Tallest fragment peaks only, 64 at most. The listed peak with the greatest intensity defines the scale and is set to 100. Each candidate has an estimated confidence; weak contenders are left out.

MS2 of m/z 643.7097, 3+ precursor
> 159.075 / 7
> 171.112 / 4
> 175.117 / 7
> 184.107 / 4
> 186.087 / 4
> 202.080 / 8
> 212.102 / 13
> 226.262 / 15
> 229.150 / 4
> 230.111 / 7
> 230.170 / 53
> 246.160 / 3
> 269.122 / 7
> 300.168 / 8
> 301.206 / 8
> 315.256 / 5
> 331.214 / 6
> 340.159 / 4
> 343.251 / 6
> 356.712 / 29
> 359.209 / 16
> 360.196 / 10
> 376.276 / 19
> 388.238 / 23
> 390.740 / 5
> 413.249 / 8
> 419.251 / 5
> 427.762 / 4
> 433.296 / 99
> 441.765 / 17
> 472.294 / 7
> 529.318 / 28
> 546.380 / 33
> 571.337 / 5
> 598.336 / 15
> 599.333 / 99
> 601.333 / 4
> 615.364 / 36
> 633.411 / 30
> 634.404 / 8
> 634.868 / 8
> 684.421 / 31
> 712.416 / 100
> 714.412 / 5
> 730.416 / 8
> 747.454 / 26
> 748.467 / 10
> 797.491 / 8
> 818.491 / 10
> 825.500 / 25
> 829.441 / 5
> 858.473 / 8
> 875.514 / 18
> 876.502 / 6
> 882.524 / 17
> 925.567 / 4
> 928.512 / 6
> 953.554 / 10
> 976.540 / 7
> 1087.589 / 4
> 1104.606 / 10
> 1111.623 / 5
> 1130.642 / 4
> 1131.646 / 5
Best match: [+229.1629]-ASPNLIGATGANSLGK[+229.1629] 99%
PTMs: a TMT 6/10/11-plex tag on the N-terminus and a TMT 6/10/11-plex tag on K16; Theoretical neutral mass: 1928.1097 Da; Precursor mass error: -1.2 ppm; Explained intensity: 66%; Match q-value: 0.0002; Protein's organism: Homo sapiens; Measured neutral mass: 1928.107 Da
Peaks accounted for: 376.276 = y1 | 433.296 = y2 | 546.380 = y3 | 633.411 = y4 | 747.454 = y5 | 818.491 = y6 | 875.514 = y7 | 301.206 = b1 | 388.238 = b2 | 599.333 = b4 | 712.416 = b5 | 825.500 = b6 | 882.524 = b7 | 953.554 = b8 | 1111.623 = b10 | 1087.589 = y10-NH3 | 714.412 = y13-NH3++ | 571.337 = a4 | 684.421 = a5 | 925.567 = a8 | 159.075 = int(TG) | 171.112 = int(IG) | 184.107 = int(PN-CO) | 186.087 = int(AN) | 202.080 = int(NS) | 212.102 = int(PN) | 230.111 = int(GAT) | 230.170 = intact tag

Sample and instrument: The sample under study is from Homo sapiens. The sample: strain: SaOS-2; material: osteosarcoma cells; tmt mix: MST4 overexpression and empty vector control, three replicates each. Protease for the digest: trypsin. Instrument: Orbitrap Fusion, HCD.